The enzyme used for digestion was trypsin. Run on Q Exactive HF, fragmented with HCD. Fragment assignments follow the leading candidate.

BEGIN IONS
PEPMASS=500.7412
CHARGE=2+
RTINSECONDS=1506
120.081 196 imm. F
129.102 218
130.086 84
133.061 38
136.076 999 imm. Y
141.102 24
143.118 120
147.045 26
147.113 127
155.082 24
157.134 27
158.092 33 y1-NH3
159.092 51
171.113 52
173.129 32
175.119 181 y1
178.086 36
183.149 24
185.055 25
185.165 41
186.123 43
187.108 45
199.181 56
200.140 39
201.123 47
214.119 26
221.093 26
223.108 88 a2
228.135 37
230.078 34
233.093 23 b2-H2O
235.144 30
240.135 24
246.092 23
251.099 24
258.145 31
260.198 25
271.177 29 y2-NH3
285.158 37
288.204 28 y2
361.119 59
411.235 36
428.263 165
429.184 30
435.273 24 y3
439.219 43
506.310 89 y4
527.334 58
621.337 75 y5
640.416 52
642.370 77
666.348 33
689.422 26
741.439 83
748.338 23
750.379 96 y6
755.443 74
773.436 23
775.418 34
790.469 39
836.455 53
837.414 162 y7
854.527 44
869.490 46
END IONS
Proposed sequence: YSEDAFLR
Confidence: very strong
Calculated mass: 999.4662 Da
Intensity explained: 45%
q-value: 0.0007
Order not fixed by the main ion series: none